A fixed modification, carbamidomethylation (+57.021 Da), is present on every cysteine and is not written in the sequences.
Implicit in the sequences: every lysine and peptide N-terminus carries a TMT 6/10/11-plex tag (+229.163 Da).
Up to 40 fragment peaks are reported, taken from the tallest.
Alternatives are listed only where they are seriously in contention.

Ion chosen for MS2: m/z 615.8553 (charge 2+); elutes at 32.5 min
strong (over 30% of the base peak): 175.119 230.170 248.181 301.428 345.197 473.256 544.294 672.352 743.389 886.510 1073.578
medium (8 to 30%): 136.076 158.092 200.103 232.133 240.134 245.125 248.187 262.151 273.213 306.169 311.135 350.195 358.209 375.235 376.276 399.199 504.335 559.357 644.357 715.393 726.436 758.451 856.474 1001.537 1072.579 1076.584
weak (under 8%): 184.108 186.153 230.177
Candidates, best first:
* DQAQAILSR (0.99)
Molecular formula: C49[13C]4H92N15[15N]O17
Theoretical neutral mass: 1229.6931 Da
Error: +2.4 ppm
Explained intensity: 61%
Protein match: Spectrin beta chain, non-erythrocytic 1 (Sptbn1, Q62261)
Protein positions: 1028-1036
Protein's organism: Mus musculus
Residues the ladder does not order: none
Annotated peaks: 158.092 y1-NH3; 175.119 y1; 200.103 int(QA); 230.170 intact tag; 245.125 y2-NH3; 262.151 y2; 345.197 b1; 358.209 y3-NH3; 375.235 y3; 399.199 int(QAQA); 473.256 b2; 544.294 b3; 559.357 y5; 644.357 a4; 672.352 b4; 715.393 a5; 743.389 b5; 758.451 y7; 856.474 b6; 886.510 y8

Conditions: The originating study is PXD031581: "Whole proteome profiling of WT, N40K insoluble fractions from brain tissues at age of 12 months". Biological source: Mus musculus. The sample: run type: fraction series; material: hippocampus; time: 12 months of age; extract: RIPA-insoluble fraction (8 M urea, 2% SDS); tmt mix: wild type and N40K transgenic; fraction: 36. Proteins were subjected to digestion with trypsin. MS2 spectra: HCD, acquired on Q Exactive HF.